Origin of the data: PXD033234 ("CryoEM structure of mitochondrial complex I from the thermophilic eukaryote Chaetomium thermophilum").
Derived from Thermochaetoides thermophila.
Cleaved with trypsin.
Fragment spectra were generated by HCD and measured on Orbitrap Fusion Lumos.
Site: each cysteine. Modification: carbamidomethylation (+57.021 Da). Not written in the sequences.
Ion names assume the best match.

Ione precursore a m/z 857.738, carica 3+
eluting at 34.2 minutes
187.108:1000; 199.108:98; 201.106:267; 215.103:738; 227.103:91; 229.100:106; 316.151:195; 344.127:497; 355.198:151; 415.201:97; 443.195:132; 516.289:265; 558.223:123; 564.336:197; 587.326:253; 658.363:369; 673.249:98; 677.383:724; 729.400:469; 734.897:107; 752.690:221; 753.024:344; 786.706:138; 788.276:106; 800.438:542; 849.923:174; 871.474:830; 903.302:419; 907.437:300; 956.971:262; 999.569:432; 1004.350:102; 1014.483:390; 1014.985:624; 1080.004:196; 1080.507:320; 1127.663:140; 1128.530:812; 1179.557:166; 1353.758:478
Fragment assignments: 187.108 = a2; 199.108 = int TP; 201.106 = int PM-CO; 215.103 = b2; 227.103 = int PE; 229.100 = int PM; 316.151 = b3; 344.127 = int PMD; 355.198 = int PEK; 443.195 = int PMDV; 516.289 = y6; 558.223 = int PMDVD; 564.336 = y13 2+; 587.326 = y7; 658.363 = y8; 673.249 = int PMDVDD; 677.383 = y15 2+; 729.400 = y9; 734.897 = y16 2+; 752.690 = y23 3+; 753.024 = y23 3+ iso1; 800.438 = y10; 849.923 = y18 2+; 871.474 = y11; 907.437 = y19 2+; 956.971 = y20 2+; 999.569 = y12; 1014.483 = y21 2+; 1014.985 = y21 2+ iso1; 1080.004 = y22 2+; 1080.507 = y22 2+ iso1; 1127.663 = y13; 1128.530 = y23 2+; 1353.758 = y15
ID: DVTPMDVDDDDPEKKAAAAAGAAAAR (0.99)
PTMs: none
Formula: C105H171N31O42S
Theoretical neutral mass: 2570.1919 Da
Share of listed intensity explained: 92%
Cleavages seen: 17 of 25
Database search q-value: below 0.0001
Protein: Uncharacterized protein (CTHT_0038100, G0S8A2)
Measured neutral mass: 2570.192 Da